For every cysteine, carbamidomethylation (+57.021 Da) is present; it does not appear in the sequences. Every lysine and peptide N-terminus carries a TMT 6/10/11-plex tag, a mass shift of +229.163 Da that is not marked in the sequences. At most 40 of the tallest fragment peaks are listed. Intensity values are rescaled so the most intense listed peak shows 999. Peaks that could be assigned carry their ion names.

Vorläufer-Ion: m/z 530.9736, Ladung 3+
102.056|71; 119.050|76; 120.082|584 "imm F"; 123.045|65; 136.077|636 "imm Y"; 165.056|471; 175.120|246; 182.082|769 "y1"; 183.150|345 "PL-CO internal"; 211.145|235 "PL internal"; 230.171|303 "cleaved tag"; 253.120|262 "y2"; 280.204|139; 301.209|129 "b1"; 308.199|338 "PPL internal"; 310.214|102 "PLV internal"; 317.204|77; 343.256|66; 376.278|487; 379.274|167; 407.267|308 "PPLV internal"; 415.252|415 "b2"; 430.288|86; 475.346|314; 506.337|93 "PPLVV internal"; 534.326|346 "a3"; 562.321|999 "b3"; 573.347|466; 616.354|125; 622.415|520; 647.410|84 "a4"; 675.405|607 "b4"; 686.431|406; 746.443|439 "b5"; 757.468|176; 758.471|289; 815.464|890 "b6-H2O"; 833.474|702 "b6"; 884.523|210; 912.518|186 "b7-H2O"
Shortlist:
  ANFLASPPLVVAY | 0.99
Formula: C74[13C]4H120N15[15N]O19 | Calculated monoisotopic mass: 1589.9020 Da | Precursor error: -1.9 ppm | Share of listed intensity explained: 66% | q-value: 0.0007 | Protein: Aconitate hydratase (acnA, Q0K8F1) | Protein's organism: Cupriavidus necator | Neutral mass: 1589.899 Da | Termini: one end was not made by the enzyme

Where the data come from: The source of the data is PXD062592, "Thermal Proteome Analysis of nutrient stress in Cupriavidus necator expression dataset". Organism of origin: Cupriavidus necator H16. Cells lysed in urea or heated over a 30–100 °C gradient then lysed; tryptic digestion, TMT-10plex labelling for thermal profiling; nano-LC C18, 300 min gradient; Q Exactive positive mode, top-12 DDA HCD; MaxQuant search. Enzyme used for proteolysis: trypsin. Instrument | Q Exactive. Fragment peaks have been charge-reduced to 1+ wherever their charge could be determined.